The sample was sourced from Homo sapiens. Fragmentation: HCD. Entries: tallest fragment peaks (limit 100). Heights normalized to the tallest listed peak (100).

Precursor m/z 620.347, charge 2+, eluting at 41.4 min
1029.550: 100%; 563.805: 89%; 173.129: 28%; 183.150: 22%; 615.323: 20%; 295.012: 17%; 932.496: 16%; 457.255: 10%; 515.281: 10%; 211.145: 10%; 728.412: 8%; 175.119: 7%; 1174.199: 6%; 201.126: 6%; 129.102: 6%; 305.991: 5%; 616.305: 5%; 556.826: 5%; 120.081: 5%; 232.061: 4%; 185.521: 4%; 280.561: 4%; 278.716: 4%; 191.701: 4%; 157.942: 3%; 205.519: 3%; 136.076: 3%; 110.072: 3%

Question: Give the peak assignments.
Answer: 120.081 [immonium F]; 173.129 [internal-LS-CO]; 175.119 [y(1)]; 183.150 [a(2)]; 201.126 [internal-LS]; 211.145 [b(2)]; 457.255 [y(4)]; 515.281 [y(10)++]; 563.805 [y(11)++]; 615.323 [y(6)]; 728.412 [y(7)]; 932.496 [y(9)]; 1029.550 [y(10)]

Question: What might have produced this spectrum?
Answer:
* LPPGFLSAPGQR	99%

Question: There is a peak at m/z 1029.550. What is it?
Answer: The peak at m/z 1029.550 is y(10): the last 10 residues (PGFLSAPGQR), charge 1+.

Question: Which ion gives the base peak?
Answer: m/z 1029.550 is labelled y(10), which refers to the last 10 residues (PGFLSAPGQR), charge 1+.